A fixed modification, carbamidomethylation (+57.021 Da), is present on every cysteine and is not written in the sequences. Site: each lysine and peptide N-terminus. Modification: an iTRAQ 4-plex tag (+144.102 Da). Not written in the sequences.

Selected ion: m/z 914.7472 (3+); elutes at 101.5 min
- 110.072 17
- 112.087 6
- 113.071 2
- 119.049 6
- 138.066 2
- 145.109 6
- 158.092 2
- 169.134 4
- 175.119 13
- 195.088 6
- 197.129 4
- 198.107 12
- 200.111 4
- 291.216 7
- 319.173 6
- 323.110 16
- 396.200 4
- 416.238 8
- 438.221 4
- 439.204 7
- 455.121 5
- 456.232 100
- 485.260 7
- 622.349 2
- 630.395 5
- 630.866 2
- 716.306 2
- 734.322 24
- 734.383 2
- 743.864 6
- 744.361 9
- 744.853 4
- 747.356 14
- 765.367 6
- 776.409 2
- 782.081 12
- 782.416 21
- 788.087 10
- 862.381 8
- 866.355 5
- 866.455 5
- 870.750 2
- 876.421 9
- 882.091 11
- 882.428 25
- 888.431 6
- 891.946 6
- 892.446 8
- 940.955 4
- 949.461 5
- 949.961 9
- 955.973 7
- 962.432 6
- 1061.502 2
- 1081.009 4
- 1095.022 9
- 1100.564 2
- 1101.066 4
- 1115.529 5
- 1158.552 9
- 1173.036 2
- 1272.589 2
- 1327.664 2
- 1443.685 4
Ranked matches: {"RDS(+79.97)FDDRGPSLNPVLDYDHGSR": "high, 99%"}
Mods: phosphorylation on S3
Monoisotopic mass: 2741.2317 Da
Precursor error: -4.3 ppm
Bond coverage: 11 of 21
Precursor neutral mass: 2741.220 Da
Residues whose order the peaks leave open: R1-D2, S3-D5, R7-L11, L15-D16, Y17-D18, G20-S21
Interpreted peaks:
- immonium H, 110.072
- immonium R-NH3, 112.087
- intact tag, 145.109
- y1-NH3, 158.092
- int. PV-CO, 169.134
- y1, 175.119
- int. HG, 195.088
- int. PV, 197.129
- b2-NH3++, 200.111
- y3, 319.173
- b2, 416.238
- y4-H2O, 438.221
- y4-NH3, 439.204
- y4, 456.232
- b3-H3PO4, 485.260
- y6-H2O, 716.306
- y6, 734.322
- b12-H3PO4++, 743.864
- b12-H3PO4++ isotope, 744.361
- b5-H3PO4, 747.356
- b6-H3PO4, 862.381
- prec-H3PO4+++, 882.091
- prec-H3PO4+++ isotope, 882.428
- y16++, 891.946
- y16++ isotope, 892.446
- y17-NH3++, 940.955
- y17++, 949.461
- y17++ isotope, 949.961
- b16-H3PO4++, 955.973
- y8, 962.432
- y9, 1061.502
- b18-H3PO4++, 1095.022
- y10, 1158.552
- y11, 1272.589

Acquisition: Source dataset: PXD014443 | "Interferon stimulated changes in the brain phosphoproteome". In terms of species, the sample is from Mus musculus. The study asks how type I interferon (IFN-α) changes protein phosphorylation in the brain. Primary mouse microglia and astrocytes were treated with IFN-α for 0, 5, 15 and 30 min, and cerebella of transgenic GIFN39 mice with brain-targeted IFN-α production were compared with wild-type mice. Conditions were multiplexed with isobaric labels, and peptides were split into phospho-enriched and non-phosphorylated populations with HILIC fractionation. Conditions of this sample: material: primary astrocytes; extract: singly phosphorylated peptides; fraction: 2. Proteins were proteolysed with trypsin. The experiment used Q Exactive as its mass spectrometer.